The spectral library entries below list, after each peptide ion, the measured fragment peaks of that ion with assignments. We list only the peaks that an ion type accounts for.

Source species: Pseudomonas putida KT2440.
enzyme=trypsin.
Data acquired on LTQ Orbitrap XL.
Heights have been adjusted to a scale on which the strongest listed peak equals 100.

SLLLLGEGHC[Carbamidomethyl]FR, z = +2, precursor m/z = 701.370
#1 120.081, 20 F immonium
#2 173.128, 34 a2
#3 175.119, 7 y1
#4 199.180, 8 internal LL-CO
#5 201.123, 72 b2
#6 227.174, 8 internal LL
#7 314.207, 100 b3
#8 427.292, 25 b4
#9 488.225, 17 y8++
#10 676.297, 20 y5
#11 805.331, 3 y6
#12 862.362, 93 y7
#13 975.443, 58 y8
#14 1088.521, 21 y9
Estimated confidence: secure, 99%

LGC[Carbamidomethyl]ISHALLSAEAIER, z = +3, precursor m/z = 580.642
#1 141.066, 8 internal SA-H2O
#2 159.077, 20 internal SA
#3 175.119, 61 y1
#4 288.119, 20 internal SAE
#5 304.161, 19 y2
#6 417.246, 21 y3
#7 488.282, 64 y4
#8 617.320, 51 y5
#9 670.350, 56 y6-H2O
#10 688.363, 35 y6
#11 739.353, 23 b7
#12 775.395, 100 y7
#13 813.921, 20 y15++
#14 814.417, 27 y15++ M+1
#15 852.440, 55 b8
#16 888.476, 28 y8
Estimated confidence: secure, 99%